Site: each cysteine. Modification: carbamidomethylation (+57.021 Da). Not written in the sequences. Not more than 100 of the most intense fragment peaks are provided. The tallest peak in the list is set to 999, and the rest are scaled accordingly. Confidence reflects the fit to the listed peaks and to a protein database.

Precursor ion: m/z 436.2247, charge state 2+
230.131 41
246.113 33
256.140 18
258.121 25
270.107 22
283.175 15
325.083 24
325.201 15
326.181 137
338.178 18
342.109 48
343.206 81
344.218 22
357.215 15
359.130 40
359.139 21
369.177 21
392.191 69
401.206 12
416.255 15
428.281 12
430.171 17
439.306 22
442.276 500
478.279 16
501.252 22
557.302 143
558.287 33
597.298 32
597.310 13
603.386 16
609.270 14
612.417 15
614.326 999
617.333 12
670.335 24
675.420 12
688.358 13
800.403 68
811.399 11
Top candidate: AWGDVPAR
Conf.: near certain
PTMs: none
Molecular formula: C39H58N12O11
Mass error: +0.1 ppm
Explained intensity: 79%
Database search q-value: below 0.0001
From protein: Starch-binding associating with outer membrane (SAMN05444388_103165, A0A1M5KPU8)
Taxon: Flavobacterium johnsoniae
Residues whose order the peaks leave open: P6-R8
Ion assignments:
y6 614.326
y4 442.276
y5 557.302
y3-17 326.181
y3 343.206
y7-17(2+) 392.191
y7 800.403
a2 230.131
y6-17 597.298
b2 258.121
GDVP internal 369.177
b4 430.171

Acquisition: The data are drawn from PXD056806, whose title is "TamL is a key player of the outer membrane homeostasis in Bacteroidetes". The analysed material came from Flavobacterium johnsoniae. Conditions of this sample: medium: CYE medium. Enzyme: trypsin. Spectra from timsTOF Pro.